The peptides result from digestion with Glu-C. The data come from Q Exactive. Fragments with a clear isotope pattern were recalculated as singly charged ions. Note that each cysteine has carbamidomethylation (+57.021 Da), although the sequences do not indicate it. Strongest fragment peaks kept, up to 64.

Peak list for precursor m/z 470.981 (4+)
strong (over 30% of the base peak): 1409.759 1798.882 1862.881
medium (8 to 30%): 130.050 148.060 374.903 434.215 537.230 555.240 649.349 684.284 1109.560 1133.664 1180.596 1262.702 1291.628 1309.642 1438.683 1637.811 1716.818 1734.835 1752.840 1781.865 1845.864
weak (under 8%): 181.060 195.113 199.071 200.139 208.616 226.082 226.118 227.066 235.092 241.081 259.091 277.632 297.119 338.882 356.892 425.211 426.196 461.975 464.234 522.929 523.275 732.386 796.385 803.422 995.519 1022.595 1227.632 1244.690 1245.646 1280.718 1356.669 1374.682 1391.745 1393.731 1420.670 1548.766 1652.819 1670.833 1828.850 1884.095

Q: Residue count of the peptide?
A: 17 amino acid residues.

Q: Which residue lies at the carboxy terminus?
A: E, glutamate.

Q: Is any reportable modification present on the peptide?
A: Yes, as follows: oxidation on M11.

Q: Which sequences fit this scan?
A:
1. QDAKEEANKAM(ox)GKKTSE, almost certain

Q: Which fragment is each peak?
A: 148.060 (y(1)); 235.092 (y(2)); 464.234 (y(4)); 649.349 (y(6)); 796.385 (y(7)); 434.215 (y(8)(2+)); 995.519 (y(9)); 1109.560 (y(10)); 1180.596 (y(11)); 1309.642 (y(12)); 1438.683 (y(13)); 522.929 (y(14)(3+)); 1637.811 (y(15)); 1752.840 (y(16)); 130.050 (y(1)-H2O); 732.386 (y(7)-CH4SO); 803.422 (y(8)-CH4SO); 1245.646 (y(12)-CH4SO); 1291.628 (y(12)-H2O); 1374.682 (y(13)-CH4SO); 1420.670 (y(13)-H2O); 1548.766 (y(14)-H2O); 1734.835 (y(16)-H2O); 226.082 (b(2)-H2O); 227.066 (b(2)-NH3); 297.119 (b(3)-H2O); 425.211 (b(4)-H2O); 426.196 (b(4)-NH3); 555.240 (b(5)-NH3); 277.632 (b(5)-H2O(2+)); 684.284 (b(6)-NH3); 1716.818 (b(16)-NH3)

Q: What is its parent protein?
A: Peptidyl-prolyl cis-trans isomerase FKBP5 (FKBP5, Q13451), residues 419 to 435.

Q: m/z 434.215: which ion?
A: You are looking at y(8)(2+) at m/z 434.215, which corresponds to the last 8 residues (AMGKKTSE), charge 2+.

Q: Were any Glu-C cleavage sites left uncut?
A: It contains 2, located after E5 and E6.

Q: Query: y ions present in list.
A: y1, y2, y4, y6, y7, y8, y9, y10, y11, y12, y13, y14, y15 and y16.